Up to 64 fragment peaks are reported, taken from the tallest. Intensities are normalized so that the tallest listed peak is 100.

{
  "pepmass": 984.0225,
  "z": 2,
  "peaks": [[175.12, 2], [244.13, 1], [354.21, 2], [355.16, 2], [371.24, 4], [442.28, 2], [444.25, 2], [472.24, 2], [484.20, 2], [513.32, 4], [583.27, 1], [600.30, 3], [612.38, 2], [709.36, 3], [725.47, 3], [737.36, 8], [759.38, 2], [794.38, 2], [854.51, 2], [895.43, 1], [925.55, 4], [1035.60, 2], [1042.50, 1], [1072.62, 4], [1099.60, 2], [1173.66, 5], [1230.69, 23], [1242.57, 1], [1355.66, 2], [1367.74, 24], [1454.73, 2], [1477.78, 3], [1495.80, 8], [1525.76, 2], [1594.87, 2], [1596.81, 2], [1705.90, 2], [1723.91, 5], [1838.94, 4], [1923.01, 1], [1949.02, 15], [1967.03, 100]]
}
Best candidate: KDEVQHGTFAELVAAPVR (very high)
Molecular formula: C87H139N25O27
Theoretical neutral mass: 1966.0272 Da
Precursor error: +1.6 ppm
Backbone bonds with an ion: 16 of 17
From protein: Zinc-type alcohol dehydrogenase-like protein (SRIMR7_07040, A0ABY3YWW4)
Protein positions: 93-110
Protein's organism: Streptomyces rimosus
Peak annotations:
y1 +R: 175.12
y3 +PV: 371.24
y4 +A: 442.28
y5 +A: 513.32
y6 +V: 612.38
y7 +L: 725.47
y8 +E: 854.51
y9 +A: 925.55
y10 +F: 1072.62
y11 +T: 1173.66
y12 +G: 1230.69
y13 +H: 1367.74
y14 +Q: 1495.80
y15 +V: 1594.87
y16 +E: 1723.91
y17 +D: 1838.94
b2 +KD: 244.13
b4 +EV: 472.24
b5 +Q: 600.30
b6 +H: 737.36
b7 +G: 794.38
b8 +T: 895.43
b9 +F: 1042.50
b11 +AE: 1242.57
b12 +L: 1355.66
b13 +V: 1454.73
b14 +A: 1525.76
b15 +A: 1596.81
y3-NH3: 354.21
y14-H2O: 1477.78
y16-H2O: 1705.90
b3-H2O: 355.16
b5-NH3: 583.27
a4: 444.25
a6: 709.36
parent: 1967.03

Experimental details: Species sampled: Streptomyces rimosus subsp. rimosus. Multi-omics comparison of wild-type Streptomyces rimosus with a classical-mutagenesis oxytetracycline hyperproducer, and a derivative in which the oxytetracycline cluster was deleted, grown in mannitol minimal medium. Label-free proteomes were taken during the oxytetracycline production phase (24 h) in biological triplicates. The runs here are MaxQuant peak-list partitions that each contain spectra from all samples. Recorded for this sample: material: cells. Digestion was done with trypsin. Instrument = Q Exactive HF. Fragment peaks have been charge-reduced to 1+ wherever their charge could be determined.